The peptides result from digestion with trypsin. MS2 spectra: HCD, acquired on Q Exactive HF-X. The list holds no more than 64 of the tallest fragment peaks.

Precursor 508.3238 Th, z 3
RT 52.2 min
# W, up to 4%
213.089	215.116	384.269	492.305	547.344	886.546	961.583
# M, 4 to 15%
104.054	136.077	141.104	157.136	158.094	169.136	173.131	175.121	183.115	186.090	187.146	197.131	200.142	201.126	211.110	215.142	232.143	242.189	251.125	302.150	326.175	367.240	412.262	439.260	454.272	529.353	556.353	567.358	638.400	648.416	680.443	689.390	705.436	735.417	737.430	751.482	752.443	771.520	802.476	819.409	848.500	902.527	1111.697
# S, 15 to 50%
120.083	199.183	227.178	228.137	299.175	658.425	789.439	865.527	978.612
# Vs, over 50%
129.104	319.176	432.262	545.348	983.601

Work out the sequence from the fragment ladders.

The precursor m/z of 508.3238 at charge 3+ translates to a neutral mass of 1521.950 Da.

The y ladder begins at 19.018 (water plus a proton) and is read from the C-terminus:
y1 175.121: +156.103 = R
y2 232.143: +57.022 = G
y3 319.176: +87.033 = S
y4 432.262: +113.086 = L/I
y5 545.348: +113.086 = L/I
y7 771.520: +226.172 = tentatively L/I + L/I
y8 886.546: +115.026 = D
y9 983.601: +97.055 = P
y10 1111.697: +128.096 = K
Intact peptide (MH+) less the final y ion: 411.26 = a gap (residues unknown)

Here is the b series, read from the N-terminus and starting from a proton (1.007):
b2 228.137: +227.130 = a gap, perhaps A + R, or L/I + N, or Q + V
b3 299.175: +71.038 = A
b4 412.262: +113.087 = L/I
b ion 752.443: +340.181 = a gap (residues unknown)
b ion 865.527: +113.084 = L/I
b ion 978.612: +113.085 = L/I

So far the sequence reads [227.130]ALKPDLLLLSGR, with masses in place of the unread parts. Each L may be isoleucine.

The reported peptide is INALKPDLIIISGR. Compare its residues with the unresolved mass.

IN accounts for the 227.130 gap (calc. 227.127).
The whole peptide comes to 1521.924 Da, against 1521.950 measured.

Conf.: confident
Identified fragments: y1 +R at 175.12, y2 +G at 232.14, y3 +S at 319.18, y4 +I at 432.26, y5 +I at 545.35, y7 +LI at 771.52, y8 +D at 886.55, y9 +P at 983.60, y9²⁺ at 492.31, y10 +K at 1111.70, y10²⁺ at 556.35, y12²⁺ +AL at 648.42, y13²⁺ +N at 705.44, b2 +IN at 228.14, b3 +A at 299.18, b4 +L at 412.26, b7 +KPD at 752.44, b8 +L at 865.53, b9 +I at 978.61, y1-NH3 at 158.09, y2-NH3 at 215.12, y3-NH3 at 302.15, y10-H2O²⁺ at 547.34, b2-NH3 at 211.11, b7-NH3 at 735.42, b8-NH3 at 848.50, b9-NH3 at 961.58, a2 at 200.14, internal-IS-CO at 173.13, internal-IS-H2O at 183.12, internal-NA at 186.09, internal-LI-CO at 199.18, internal-IS at 201.13, internal-PD at 213.09, internal-LI at 227.18, internal-LK at 242.19, internal-PDL at 326.18, internal-PDLI at 439.26, internal-LKPD at 454.27